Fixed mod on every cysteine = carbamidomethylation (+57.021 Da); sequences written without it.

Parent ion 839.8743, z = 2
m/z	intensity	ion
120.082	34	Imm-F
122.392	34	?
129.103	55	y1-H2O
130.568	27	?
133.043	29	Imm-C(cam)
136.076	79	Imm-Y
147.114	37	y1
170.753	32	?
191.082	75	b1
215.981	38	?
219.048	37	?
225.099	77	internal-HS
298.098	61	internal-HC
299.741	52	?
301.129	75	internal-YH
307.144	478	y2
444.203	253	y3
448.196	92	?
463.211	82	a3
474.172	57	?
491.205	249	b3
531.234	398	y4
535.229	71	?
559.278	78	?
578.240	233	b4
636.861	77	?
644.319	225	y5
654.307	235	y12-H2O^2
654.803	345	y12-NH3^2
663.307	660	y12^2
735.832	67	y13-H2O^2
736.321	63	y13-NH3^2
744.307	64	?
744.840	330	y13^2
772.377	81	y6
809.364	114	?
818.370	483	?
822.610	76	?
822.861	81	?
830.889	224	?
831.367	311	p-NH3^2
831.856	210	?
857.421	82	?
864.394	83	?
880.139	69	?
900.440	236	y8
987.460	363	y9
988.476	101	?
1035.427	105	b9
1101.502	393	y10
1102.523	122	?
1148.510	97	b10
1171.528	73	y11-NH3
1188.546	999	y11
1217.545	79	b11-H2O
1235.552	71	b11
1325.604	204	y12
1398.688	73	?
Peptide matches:
* [Carbamyl]-FYHSNSGAQLSHCK | secure, 99%
Mods: carbamylation on the N-terminus
Molecular formula: C71H103N23O23S
Calculated monoisotopic mass: 1677.7318 Da
Mass error: +1.3 ppm
Matched intensity: 75%
Bond coverage: 12 of 13
Protein: Cip1-interacting zinc finger protein (CIZ1, Q9ULV3)
Protein positions: 807-820
Protein's organism: Homo sapiens
Observed mass: 1677.734 Da
Residues the ladder does not order: G7-A8

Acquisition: Sample origin: Homo sapiens. The sample: strain: U2OS; treatment: untreated; time: 0 h; extract: His10-SUMO-2 conjugate purification (denaturing). Enzyme: trypsin. Fragmentation: HCD.